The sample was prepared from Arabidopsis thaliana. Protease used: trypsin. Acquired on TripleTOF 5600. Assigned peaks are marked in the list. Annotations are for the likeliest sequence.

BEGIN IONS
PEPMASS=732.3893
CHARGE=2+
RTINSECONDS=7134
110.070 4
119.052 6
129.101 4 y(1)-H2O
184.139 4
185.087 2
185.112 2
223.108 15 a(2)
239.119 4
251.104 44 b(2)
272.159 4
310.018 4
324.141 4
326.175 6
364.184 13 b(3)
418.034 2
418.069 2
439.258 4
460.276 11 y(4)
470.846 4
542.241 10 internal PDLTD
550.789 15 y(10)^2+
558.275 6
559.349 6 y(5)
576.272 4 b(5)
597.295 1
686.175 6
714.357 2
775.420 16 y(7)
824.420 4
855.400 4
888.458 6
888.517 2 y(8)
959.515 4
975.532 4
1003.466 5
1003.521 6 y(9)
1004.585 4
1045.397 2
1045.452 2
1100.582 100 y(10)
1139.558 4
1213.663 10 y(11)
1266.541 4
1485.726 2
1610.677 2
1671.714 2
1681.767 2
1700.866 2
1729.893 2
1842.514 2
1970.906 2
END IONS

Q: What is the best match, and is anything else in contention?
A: {"SYLPDLTDVELAK": "high"}

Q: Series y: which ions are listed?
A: y4, y5, y7, y8, y9, y10 and y11.

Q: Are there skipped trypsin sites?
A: No missed cleavages.